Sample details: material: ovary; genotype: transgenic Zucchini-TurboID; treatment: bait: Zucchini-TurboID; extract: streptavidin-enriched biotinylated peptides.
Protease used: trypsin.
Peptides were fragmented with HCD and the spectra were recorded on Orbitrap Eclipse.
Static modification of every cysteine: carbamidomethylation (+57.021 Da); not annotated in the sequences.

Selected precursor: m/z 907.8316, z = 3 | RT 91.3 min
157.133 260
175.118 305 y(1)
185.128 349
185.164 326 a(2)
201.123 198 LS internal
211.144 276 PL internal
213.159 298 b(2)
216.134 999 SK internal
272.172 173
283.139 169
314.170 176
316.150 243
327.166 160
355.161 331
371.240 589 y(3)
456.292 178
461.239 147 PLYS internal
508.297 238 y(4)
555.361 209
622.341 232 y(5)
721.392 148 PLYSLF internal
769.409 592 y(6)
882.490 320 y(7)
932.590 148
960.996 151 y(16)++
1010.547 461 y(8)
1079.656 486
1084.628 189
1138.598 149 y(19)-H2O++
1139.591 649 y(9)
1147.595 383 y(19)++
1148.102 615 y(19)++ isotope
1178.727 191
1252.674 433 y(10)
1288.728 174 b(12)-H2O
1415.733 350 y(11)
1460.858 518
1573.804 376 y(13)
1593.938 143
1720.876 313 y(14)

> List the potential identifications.
VLSKPLYSLFGTYLEQLFNHPVR, 99%